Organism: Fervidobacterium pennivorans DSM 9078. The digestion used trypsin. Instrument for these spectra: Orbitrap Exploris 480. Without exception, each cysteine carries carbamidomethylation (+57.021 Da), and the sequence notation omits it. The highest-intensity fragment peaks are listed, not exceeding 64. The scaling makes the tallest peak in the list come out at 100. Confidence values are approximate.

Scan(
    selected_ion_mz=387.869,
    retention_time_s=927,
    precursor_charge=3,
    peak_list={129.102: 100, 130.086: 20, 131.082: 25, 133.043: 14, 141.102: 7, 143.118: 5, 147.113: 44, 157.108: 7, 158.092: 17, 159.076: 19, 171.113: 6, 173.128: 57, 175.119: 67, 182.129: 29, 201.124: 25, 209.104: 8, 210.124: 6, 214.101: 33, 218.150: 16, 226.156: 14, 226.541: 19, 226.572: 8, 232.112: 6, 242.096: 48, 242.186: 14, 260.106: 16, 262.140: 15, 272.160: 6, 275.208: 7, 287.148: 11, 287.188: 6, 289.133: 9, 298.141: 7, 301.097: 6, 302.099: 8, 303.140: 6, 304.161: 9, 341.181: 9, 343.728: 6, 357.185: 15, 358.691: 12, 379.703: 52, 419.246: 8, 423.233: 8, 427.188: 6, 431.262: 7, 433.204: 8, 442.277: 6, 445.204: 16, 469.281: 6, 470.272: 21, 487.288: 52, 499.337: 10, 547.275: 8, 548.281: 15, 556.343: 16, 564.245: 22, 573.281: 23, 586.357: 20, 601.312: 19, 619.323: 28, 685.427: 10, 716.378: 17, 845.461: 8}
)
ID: ASGTCVVPKDK
Posterior probability: 0.99
Other possibilities: none close
Modified residues: only the fixed ones; Calculated mass: 1160.5860 Da; Share of listed intensity explained: 30%; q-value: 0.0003; From protein: Acyl-CoA hydrolase (Ferpe_0538, H9UAY3); Species: Fervidobacterium pennivorans; Residues whose order the peaks leave open: A1-S2, G3-T4, P8-K9
Matched peaks: y1 (147.113), y2 (262.140), y4 (487.288), y5 (586.357), y6 (685.427), y7 (845.461), y7++ (423.233), b2 (159.076), y1-H2O (129.102), y1-NH3 (130.086), y4-H2O (469.281), a2 (131.082), C(cam) immonium (133.043)